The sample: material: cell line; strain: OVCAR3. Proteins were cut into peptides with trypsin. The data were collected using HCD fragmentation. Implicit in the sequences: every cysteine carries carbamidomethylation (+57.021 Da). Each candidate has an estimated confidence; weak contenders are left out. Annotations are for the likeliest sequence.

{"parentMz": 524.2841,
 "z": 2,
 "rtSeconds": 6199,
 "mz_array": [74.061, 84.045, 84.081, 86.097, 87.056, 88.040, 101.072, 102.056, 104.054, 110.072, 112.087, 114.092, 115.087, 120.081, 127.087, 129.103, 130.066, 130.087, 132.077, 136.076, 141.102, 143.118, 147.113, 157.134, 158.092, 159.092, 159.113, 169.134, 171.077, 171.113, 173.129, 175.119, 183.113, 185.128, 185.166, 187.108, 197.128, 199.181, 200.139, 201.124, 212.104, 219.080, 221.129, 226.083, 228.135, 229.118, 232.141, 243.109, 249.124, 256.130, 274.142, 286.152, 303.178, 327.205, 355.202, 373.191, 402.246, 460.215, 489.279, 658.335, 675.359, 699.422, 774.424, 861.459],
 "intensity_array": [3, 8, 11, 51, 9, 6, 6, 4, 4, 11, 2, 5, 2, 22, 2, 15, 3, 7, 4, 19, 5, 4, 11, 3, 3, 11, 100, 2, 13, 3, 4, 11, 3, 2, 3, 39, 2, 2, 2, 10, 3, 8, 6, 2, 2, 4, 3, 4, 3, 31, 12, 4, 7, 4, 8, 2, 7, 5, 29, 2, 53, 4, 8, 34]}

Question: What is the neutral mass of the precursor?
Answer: Neutral mass: 1046.554 Da; formula: (m/z − 1.00728) × 2.

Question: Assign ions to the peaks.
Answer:
y1 +R: 175.119
y2 +G: 232.141
y3 +A: 303.178
y4 +V: 402.246
y5 +S: 489.279
y6 +W: 675.359
y7 +V: 774.424
y8 +S: 861.459
b2 +SV: 187.108
b3 +S: 274.142
y1-NH3: 158.092
y3-NH3: 286.152
y6-NH3: 658.335
b3-H2O: 256.130
a2: 159.113
int. VA-CO: 143.118
int. VA: 171.113
int. VAG: 228.135
imm(R-NH3): 112.087
imm(W): 159.092

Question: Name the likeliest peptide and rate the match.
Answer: SVSVWSVAGR
Estimated probability: 0.99

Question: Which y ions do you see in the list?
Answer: y1, y2, y3, y4, y5, y6, y7 and y8.

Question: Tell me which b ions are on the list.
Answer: b2 and b3.